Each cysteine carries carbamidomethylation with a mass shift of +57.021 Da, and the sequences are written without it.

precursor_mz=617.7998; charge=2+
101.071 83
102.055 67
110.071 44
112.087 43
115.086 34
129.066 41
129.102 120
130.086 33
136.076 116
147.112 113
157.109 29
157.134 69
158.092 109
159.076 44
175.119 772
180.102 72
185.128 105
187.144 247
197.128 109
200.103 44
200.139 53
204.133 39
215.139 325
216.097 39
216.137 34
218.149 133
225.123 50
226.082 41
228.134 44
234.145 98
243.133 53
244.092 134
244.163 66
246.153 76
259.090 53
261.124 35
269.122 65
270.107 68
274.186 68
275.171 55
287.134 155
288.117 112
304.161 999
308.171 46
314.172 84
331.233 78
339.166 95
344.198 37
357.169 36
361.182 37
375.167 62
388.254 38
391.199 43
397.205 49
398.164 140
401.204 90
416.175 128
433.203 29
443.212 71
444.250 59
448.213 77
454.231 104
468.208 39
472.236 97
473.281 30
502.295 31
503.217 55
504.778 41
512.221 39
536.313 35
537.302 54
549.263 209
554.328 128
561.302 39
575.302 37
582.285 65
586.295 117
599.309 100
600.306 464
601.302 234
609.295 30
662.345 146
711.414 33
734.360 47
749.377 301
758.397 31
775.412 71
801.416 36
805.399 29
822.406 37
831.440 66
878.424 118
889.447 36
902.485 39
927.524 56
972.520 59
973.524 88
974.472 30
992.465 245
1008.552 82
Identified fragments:
y1: 175.119
y2: 304.161
y3: 361.182
y4: 448.213
y5: 549.263
y6: 662.345
y7: 749.377
y8: 878.424
y9: 992.465
b2: 243.133
y1-H2O: 157.109
y1-NH3: 158.092
y2-NH3: 287.134
b2-H2O: 225.123
b3-H2O: 339.166
b4-H2O: 468.208
a1: 102.055
a2: 215.139
immonium R-NH3: 112.087
Shortlist: {"EINESLTSGER": "99%"}
Modified residues: none | Mass error: +1.1 ppm | Bonds covered: 9 of 10

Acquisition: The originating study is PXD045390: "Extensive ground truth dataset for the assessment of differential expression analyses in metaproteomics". Proteins were cut into peptides with trypsin. MS2 spectra: HCD, acquired on Orbitrap Exploris 480.